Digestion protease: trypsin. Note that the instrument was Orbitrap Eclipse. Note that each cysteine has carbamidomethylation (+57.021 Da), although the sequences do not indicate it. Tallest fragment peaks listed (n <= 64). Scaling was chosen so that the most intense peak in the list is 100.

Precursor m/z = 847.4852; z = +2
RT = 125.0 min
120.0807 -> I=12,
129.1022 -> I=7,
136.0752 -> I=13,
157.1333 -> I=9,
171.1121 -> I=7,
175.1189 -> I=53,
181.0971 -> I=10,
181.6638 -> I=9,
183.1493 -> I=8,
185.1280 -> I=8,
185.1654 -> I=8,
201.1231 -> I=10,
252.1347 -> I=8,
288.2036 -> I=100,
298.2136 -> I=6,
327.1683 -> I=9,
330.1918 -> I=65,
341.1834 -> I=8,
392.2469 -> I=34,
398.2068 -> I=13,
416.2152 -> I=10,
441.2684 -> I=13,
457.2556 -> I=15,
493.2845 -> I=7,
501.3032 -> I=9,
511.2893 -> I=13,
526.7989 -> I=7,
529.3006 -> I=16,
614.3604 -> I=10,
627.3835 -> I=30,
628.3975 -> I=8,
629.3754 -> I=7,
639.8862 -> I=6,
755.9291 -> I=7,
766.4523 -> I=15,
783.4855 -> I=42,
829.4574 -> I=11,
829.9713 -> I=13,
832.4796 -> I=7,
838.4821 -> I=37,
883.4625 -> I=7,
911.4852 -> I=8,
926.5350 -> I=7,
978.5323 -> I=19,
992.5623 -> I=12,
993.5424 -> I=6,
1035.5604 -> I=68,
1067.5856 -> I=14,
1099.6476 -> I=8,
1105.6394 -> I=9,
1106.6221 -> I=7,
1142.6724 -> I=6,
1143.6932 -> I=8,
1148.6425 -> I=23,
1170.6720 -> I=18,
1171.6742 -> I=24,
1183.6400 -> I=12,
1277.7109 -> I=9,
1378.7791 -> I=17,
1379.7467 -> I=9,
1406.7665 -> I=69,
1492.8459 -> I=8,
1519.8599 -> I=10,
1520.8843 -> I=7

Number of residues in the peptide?
Residue count: 16.

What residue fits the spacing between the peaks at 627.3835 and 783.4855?
The gap equals 156.1020 and corresponds to arginine (R), which has a residue mass of 156.1011.

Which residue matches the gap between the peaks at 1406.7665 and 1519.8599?
Subtraction gives 113.0934, which matches the residue mass of leucine or isoleucine (L/I) (113.0841).

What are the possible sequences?
LASGSLLGPDRPIELR (very high)

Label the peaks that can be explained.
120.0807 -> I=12 n/a,
129.1022 -> I=7 n/a,
136.0752 -> I=13 n/a,
157.1333 -> I=9 a_2+,
171.1121 -> I=7 internal LG,
175.1189 -> I=53 y_1+,
181.0971 -> I=10 n/a,
181.6638 -> I=9 n/a,
183.1493 -> I=8 n/a,
185.1280 -> I=8 b_2+,
185.1654 -> I=8 n/a,
201.1231 -> I=10 internal SL,
252.1347 -> I=8 n/a,
288.2036 -> I=100 y_2+,
298.2136 -> I=6 n/a,
327.1683 -> I=9 n/a,
330.1918 -> I=65 n/a,
341.1834 -> I=8 n/a,
392.2469 -> I=34 n/a,
398.2068 -> I=13 b_5-H2O+,
416.2152 -> I=10 b_5+,
441.2684 -> I=13 n/a,
457.2556 -> I=15 n/a,
493.2845 -> I=7 n/a,
501.3032 -> I=9 a_6+,
511.2893 -> I=13 b_6-H2O+,
526.7989 -> I=7 y_9++,
529.3006 -> I=16 b_6+,
614.3604 -> I=10 n/a,
627.3835 -> I=30 y_5+,
628.3975 -> I=8 n/a,
629.3754 -> I=7 n/a,
639.8862 -> I=6 y_11++,
755.9291 -> I=7 n/a,
766.4523 -> I=15 y_6-NH3+,
783.4855 -> I=42 y_6+,
829.4574 -> I=11 n/a,
829.9713 -> I=13 n/a,
832.4796 -> I=7 n/a,
838.4821 -> I=37 parent-H2O++,
883.4625 -> I=7 n/a,
911.4852 -> I=8 b_10+,
926.5350 -> I=7 n/a,
978.5323 -> I=19 y_8-NH3+,
992.5623 -> I=12 n/a,
993.5424 -> I=6 n/a,
1035.5604 -> I=68 y_9-NH3+,
1067.5856 -> I=14 b_11+,
1099.6476 -> I=8 n/a,
1105.6394 -> I=9 n/a,
1106.6221 -> I=7 n/a,
1142.6724 -> I=6 n/a,
1143.6932 -> I=8 n/a,
1148.6425 -> I=23 y_10-NH3+,
1170.6720 -> I=18 n/a,
1171.6742 -> I=24 n/a,
1183.6400 -> I=12 n/a,
1277.7109 -> I=9 b_13+,
1378.7791 -> I=17 a_14+,
1379.7467 -> I=9 n/a,
1406.7665 -> I=69 b_14+,
1492.8459 -> I=8 n/a,
1519.8599 -> I=10 b_15+,
1520.8843 -> I=7 n/a